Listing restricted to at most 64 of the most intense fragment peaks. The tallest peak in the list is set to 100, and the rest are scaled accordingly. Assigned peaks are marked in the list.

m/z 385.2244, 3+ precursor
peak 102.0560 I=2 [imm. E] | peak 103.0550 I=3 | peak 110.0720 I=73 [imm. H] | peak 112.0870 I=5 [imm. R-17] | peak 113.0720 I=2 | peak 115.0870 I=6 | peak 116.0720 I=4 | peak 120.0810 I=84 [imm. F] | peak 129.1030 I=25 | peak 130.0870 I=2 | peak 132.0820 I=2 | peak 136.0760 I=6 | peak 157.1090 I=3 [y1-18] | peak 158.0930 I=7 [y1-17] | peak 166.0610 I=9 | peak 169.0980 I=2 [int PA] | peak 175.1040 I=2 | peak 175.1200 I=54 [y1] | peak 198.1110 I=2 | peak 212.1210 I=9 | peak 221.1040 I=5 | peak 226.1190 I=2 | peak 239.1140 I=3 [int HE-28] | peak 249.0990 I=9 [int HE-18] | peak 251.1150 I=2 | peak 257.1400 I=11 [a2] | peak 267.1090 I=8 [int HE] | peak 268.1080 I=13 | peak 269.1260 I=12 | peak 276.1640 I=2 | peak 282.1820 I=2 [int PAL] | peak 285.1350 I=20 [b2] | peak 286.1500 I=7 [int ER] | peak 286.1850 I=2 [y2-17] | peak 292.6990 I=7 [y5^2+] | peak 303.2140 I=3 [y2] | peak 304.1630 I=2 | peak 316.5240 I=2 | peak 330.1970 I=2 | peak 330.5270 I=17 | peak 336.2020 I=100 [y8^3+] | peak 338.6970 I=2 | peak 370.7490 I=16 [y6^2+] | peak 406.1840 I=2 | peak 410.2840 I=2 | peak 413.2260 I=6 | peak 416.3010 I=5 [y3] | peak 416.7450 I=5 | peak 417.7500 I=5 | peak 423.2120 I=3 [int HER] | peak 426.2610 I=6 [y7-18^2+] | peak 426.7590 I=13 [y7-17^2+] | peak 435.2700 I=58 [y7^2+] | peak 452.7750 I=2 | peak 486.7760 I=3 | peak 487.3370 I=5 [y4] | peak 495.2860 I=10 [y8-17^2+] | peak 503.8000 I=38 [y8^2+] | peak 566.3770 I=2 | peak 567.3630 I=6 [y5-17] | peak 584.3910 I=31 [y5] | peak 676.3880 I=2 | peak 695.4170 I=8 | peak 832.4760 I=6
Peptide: FHERPALKR (0.99)
Modifications: none
Monoisotopic mass: 1152.6516 Da
Error: -0.2 ppm
Intensity explained: 77%
Backbone bonds with an ion: 8 of 8
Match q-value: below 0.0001
Taxon: Neurospora crassa
Precursor neutral mass: 1152.651 Da
Residues the ladder does not order: none

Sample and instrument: Sample source (organism): Neurospora crassa. The digestion used trypsin. MS used: Q Exactive.